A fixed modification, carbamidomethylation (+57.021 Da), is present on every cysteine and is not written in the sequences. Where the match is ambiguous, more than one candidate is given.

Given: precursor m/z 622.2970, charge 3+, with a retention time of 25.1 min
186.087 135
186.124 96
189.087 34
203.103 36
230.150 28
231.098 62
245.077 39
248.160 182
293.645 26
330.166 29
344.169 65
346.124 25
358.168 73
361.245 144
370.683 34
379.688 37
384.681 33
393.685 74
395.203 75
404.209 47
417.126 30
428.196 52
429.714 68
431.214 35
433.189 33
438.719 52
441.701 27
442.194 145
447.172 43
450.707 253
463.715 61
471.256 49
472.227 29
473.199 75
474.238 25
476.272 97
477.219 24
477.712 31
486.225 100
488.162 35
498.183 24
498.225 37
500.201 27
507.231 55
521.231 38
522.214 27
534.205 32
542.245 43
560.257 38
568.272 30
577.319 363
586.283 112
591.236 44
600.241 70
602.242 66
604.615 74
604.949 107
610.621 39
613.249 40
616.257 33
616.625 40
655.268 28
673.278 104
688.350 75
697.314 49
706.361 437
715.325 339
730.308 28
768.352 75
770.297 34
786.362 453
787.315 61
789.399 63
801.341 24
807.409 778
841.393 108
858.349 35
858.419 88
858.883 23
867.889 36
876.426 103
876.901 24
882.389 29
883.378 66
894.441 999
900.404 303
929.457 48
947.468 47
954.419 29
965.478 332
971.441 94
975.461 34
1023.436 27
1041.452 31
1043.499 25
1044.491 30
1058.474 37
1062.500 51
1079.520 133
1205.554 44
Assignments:
m/z 248.16: y_2 +TK
m/z 361.25: y_3 +L
m/z 476.27: y_4 +D
m/z 577.32: y_5 +T
m/z 706.36: y_6 +E
m/z 807.41: y_7 +T
m/z 404.21: y_7++
m/z 894.44: y_8 +S
m/z 965.48: y_9 +A
m/z 1079.52: y_10 +N
m/z 471.26: b_5
m/z 586.28: b_6 +D
m/z 293.65: b_6++
m/z 715.33: b_7 +E
m/z 358.17: b_7++
m/z 786.36: b_8 +A
m/z 393.69: b_8++
m/z 900.40: b_9 +N
m/z 450.71: b_9++
m/z 971.44: b_10 +A
m/z 486.23: b_10++
m/z 1058.47: b_11 +S
m/z 230.15: y_2-H2O
m/z 688.35: y_6-H2O
m/z 789.40: y_7-H2O
m/z 395.20: y_7-H2O++
m/z 876.43: y_8-H2O
m/z 438.72: y_8-H2O++
m/z 947.47: y_9-H2O
m/z 474.24: y_9-H2O++
m/z 1062.50: y_10-NH3
m/z 867.89: y_17-NH3++
m/z 568.27: b_6-H2O
m/z 697.31: b_7-H2O
m/z 768.35: b_8-H2O
m/z 384.68: b_8-H2O++
m/z 882.39: b_9-H2O
m/z 883.38: b_9-NH3
m/z 441.70: b_9-H2O++
m/z 442.19: b_9-NH3++
m/z 954.42: b_10-NH3
m/z 477.22: b_10-H2O++
m/z 477.71: b_10-NH3++
m/z 1041.45: b_11-NH3
m/z 521.23: b_11-NH3++
m/z 616.63: parent-NH3+++
m/z 186.09: AN internal
m/z 186.12: GK internal
m/z 189.09: ST internal
m/z 203.10: TE-CO internal
m/z 231.10: TE internal
m/z 245.08: DE internal
m/z 330.17: TDL internal
m/z 346.12: ETD internal
m/z 417.13: GDDE internal
m/z 431.21: TDLT internal
m/z 447.17: TETD internal
Suggested sequence: IGKGDDEANASTETDLTK
Certainty: 99%
PTMs: none
Elemental formula: C75H125N21O34
Calculated mass: 1863.8698 Da
Precursor error: -0.3 ppm
Backbone bonds with an ion: 12 of 17
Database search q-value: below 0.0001
Species: Chaetomium thermophilum
Measured neutral mass: 1863.869 Da
Order taken from the database: I1-D5, T17-K18

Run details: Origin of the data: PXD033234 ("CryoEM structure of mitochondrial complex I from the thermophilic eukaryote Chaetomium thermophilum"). This sample is of Thermochaetoides thermophila origin. The sample: material: purified mitochondrial complex I. The peptides come from proteins digested with trypsin. Mass spectrometer: Orbitrap Fusion Lumos. Fragmentation method: HCD.